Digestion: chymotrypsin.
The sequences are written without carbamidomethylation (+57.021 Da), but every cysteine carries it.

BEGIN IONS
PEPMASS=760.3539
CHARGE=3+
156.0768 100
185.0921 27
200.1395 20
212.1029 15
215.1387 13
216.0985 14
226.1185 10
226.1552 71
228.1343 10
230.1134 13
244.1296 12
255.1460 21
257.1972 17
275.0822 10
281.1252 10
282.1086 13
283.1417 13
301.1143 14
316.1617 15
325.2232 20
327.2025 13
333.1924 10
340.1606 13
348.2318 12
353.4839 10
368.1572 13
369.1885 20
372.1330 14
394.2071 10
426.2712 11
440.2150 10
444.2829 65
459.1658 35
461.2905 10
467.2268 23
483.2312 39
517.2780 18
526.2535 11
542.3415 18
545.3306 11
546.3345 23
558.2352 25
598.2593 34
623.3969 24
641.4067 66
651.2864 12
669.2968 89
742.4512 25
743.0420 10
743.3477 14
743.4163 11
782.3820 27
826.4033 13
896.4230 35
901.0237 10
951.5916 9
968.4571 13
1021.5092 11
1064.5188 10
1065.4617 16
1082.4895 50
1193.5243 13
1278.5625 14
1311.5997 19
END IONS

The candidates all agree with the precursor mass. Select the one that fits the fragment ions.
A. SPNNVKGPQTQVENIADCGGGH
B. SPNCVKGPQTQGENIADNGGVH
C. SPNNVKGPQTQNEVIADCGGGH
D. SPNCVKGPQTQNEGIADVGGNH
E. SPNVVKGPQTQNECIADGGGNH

Candidate B. The b and y ion matches total 2 for A, 15 for B, 2 for C, 12 for D and 2 for E.

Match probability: 0.99
Annotated peaks: 156.08 -> y1, 185.09 -> b2, 200.14 -> NI-CO internal, 212.10 -> PN internal, 226.12 -> PQ internal, 228.13 -> NI internal, 230.11 -> QT internal, 255.15 -> y2, 275.08 -> NC internal, 281.13 -> b3-H2O, 282.11 -> b3-NH3, 283.14 -> GPQ internal, 301.11 -> GEN internal, 369.19 -> y4, 372.13 -> PNC internal, 459.17 -> b4, 483.23 -> y5, 526.25 -> b10-H2O^2+, 558.24 -> b5, 598.26 -> y6, 651.29 -> y7-H2O, 669.30 -> y7, 743.35 -> b7, 782.38 -> y8, 896.42 -> y9, 968.46 -> b9, 1065.46 -> y11-NH3, 1082.49 -> y11, 1193.52 -> y12-NH3, 1311.60 -> y13